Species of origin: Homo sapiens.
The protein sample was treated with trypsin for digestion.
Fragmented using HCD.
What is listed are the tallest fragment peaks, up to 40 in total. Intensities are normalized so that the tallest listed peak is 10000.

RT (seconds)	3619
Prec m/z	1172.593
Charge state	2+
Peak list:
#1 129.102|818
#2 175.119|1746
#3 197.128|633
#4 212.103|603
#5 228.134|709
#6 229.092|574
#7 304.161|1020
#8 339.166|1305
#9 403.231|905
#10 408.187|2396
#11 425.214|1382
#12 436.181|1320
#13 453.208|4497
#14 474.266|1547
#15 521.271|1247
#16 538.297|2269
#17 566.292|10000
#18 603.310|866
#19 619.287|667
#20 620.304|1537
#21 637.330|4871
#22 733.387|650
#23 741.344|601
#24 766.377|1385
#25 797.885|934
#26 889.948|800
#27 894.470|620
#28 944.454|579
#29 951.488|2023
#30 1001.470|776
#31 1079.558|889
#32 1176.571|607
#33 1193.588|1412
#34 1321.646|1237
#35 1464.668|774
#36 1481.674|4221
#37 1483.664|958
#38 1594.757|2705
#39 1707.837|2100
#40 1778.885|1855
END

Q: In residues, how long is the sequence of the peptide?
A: Length: 20 residues.

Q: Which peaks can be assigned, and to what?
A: 175.119 = y1, 197.128 = a2, 228.134 = int. LN, 229.092 = int. NN, 304.161 = y2, 339.166 = b3, 403.231 = y3, 425.214 = a4, 436.181 = b4-NH3, 453.208 = b4, 474.266 = y4, 538.297 = a5, 566.292 = b5, 603.310 = y5, 620.304 = b6-NH3, 637.330 = b6, 733.387 = b7-NH3, 741.344 = y12²⁺, 766.377 = y6, 797.885 = y13²⁺, 889.948 = y15²⁺, 894.470 = y7, 951.488 = y8, 1079.558 = y9, 1176.571 = y10-NH3, 1193.588 = y10, 1321.646 = y11, 1481.674 = y12, 1594.757 = y13, 1707.837 = y14, 1778.885 = y15

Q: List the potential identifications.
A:
#1 [-17.0265]-QLNNLALLC[+57.0215]QNQGKYEAVER (0.99)